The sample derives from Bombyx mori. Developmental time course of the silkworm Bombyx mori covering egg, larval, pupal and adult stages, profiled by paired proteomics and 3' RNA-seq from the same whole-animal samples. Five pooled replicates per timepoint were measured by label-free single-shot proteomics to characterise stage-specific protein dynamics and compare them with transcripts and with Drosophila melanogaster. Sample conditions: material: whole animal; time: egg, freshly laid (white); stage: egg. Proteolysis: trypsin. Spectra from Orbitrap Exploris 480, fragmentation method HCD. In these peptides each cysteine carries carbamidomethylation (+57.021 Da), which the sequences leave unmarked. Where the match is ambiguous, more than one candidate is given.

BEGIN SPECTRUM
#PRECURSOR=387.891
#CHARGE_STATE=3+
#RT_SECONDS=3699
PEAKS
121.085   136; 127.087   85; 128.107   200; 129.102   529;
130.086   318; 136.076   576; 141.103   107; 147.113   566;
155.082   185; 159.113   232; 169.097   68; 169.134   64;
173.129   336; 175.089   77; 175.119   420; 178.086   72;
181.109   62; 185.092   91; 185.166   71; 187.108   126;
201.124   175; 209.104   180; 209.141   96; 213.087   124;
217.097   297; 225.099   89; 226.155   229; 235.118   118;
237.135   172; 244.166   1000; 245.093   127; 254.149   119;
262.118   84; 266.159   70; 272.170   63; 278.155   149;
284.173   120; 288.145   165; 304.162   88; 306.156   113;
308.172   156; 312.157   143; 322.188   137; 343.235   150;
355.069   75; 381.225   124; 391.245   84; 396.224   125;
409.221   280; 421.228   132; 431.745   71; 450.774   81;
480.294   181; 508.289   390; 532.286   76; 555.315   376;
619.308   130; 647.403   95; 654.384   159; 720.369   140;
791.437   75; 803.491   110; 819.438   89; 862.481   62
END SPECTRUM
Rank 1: VSLAHVPDVPK
Estimated confidence: 99%
PTMs: none
Share of listed intensity explained: 48%
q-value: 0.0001
Source protein: Vacuolar protein sorting-associated protein 45 (A0A8R2R323)
Organism: Bombyx mori
Observed mass: 1160.651 Da
Residues the ladder does not order: V1-S2, P7-D8
Marked peaks:
244.166: y2
147.113: y1
129.102: y1-H2O
508.289: b5
555.315: y5
130.086: y1-NH3
409.221: int. SLAH
159.113: a2
226.155: y2-H2O
480.294: a5
654.384: y6
308.172: int. AHV
343.235: y3
312.157: int. VPD
322.188: int. LAH
187.108: b2
396.224: y7^2+
819.438: b8
791.437: y7
431.745: y8^2+
169.097: b2-H2O
862.481: y8